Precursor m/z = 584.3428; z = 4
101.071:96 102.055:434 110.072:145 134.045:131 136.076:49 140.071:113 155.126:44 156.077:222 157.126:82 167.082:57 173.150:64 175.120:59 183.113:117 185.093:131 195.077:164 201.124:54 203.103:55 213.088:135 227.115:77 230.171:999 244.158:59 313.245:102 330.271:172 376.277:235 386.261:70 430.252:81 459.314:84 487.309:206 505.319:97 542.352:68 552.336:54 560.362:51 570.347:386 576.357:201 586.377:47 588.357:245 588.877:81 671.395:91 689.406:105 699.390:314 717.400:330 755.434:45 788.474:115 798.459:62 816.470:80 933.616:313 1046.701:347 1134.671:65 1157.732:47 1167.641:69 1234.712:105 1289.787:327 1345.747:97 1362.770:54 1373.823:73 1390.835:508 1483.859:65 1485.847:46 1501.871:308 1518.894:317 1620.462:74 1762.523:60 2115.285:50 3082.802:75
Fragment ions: cleaved tag at 230.171, y8 at 1390.835, a1 at 102.055, b3-H2O at 570.347, y5 at 1046.701, b4 at 717.400, y7 at 1289.787, y9 at 1518.894, b4-H2O at 699.390, y4 at 933.616, y9-NH3 at 1501.871, b3 at 588.357, y1 at 376.277, y2-H2O at 487.309, y3 at 576.357, b2-H2O at 213.088, a5 at 788.474, a4 at 689.406, y2 at 505.319, immonium Q at 101.071, TK[+229.1629] internal at 459.314, b5 at 816.470, b5-H2O at 798.459, y2-H2O(2+) at 244.158, a2 at 203.103, a3 at 560.362, y6-H2O at 1157.732, K[+229.1629]EV internal at 586.377
ID: ETK[+229.1629]EVQTNELK[+229.1629]AEK[+229.1629]
Estimated confidence: secure
Mods: a TMT 6/10/11-plex tag on K3, a TMT 6/10/11-plex tag on K11 and a TMT 6/10/11-plex tag on K14
Theoretical neutral mass: 2333.3411 Da
Error: +0.4 ppm
Share of listed intensity explained: 68%
Backbone bonds with an ion: 10 of 13
From protein: Band 4.1-like protein 2 (EPB41L2, O43491)
Taxon: Homo sapiens
Residues the ladder does not order: E1-K3, N8-E9

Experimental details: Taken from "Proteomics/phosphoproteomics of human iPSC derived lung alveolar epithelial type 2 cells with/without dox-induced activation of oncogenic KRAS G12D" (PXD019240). The biological material was derived from Homo sapiens. Experimental condition: strain: iPSC line with NKX2-1 GFP and SFTPC tdTomato reporters; material: iPSC-derived alveolar epithelial type 2 cells; genotype: doxycycline-inducible KRAS G12D in AAVS1; extract: whole proteome; tmt mix: doxycycline vs vehicle. The digestion used trypsin. The mass spectrometer was Q Exactive HF-X. Peaks come from MaxQuant's processed lists, in which most multiply charged fragments are given as 1+.